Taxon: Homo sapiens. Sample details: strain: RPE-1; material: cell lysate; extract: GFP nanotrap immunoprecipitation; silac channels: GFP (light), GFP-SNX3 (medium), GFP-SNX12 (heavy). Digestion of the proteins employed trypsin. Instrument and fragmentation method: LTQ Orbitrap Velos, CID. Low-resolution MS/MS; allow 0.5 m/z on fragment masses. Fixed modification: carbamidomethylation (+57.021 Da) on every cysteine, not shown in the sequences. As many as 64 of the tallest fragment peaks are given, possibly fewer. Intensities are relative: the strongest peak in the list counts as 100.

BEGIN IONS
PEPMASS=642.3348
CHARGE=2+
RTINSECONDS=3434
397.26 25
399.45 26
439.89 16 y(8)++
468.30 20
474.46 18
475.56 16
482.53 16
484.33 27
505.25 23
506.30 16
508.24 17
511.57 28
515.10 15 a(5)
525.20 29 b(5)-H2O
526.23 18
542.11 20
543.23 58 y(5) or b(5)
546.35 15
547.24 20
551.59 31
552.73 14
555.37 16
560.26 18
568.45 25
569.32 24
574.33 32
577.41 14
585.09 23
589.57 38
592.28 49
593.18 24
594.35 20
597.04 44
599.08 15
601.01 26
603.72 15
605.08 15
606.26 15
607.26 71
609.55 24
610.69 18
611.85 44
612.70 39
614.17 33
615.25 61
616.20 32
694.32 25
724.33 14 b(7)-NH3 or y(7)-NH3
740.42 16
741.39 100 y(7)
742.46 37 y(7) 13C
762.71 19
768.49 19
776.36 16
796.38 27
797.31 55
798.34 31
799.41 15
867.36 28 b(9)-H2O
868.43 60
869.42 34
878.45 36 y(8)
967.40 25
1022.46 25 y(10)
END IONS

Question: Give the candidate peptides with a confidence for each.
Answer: FNGSHVVGSPFK[Label:13C(6)15N(2)]
Probability correct: 98%
Next best: none in contention

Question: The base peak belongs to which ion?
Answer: That's y(7) at m/z 741.39, in other words the last 7 residues (VVGSPFK), charge 1+.

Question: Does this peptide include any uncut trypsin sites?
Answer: None.

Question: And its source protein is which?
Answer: Filamin-B (FLNB, O75369), residues 2361 to 2372.

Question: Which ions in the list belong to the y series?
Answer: y7, y8 and y10.